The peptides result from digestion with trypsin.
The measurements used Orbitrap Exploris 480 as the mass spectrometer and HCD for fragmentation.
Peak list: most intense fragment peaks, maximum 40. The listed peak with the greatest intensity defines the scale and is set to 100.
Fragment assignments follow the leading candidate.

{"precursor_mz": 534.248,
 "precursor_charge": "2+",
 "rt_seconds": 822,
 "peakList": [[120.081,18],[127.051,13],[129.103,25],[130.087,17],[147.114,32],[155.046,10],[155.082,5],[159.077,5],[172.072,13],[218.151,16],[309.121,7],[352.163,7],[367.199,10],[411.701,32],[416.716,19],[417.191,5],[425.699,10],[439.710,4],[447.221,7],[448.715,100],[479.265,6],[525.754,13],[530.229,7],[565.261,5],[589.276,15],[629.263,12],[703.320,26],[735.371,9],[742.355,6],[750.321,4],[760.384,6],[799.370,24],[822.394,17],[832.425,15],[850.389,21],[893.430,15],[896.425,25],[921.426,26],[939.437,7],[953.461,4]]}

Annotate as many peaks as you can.
y1	147.114
y3	367.199
y5	629.263
y6	742.355
y7	799.370
y8	896.425
y8^2	448.715
b2	172.072
y1-H2O	129.103
y1-NH3	130.087
y5-CH4SO	565.261
y7-CH4SO	735.371
y8-CH4SO	832.425
y8-CH4SO^2	416.716
y8-H2O^2	439.710
b2-NH3	155.046
b4-NH3	309.121
internal PG	155.082
internal PGIM(ox)D	530.229

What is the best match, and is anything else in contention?
GNPGIM(ox)DGYK
ID confidence: very high, 99%

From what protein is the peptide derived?
Carboxymuconolactone decarboxylase family protein (C3Y92_16975, A0A4P6HQ56, Solidesulfovibrio carbinolicus), residues 22 to 31.

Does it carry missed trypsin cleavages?
None.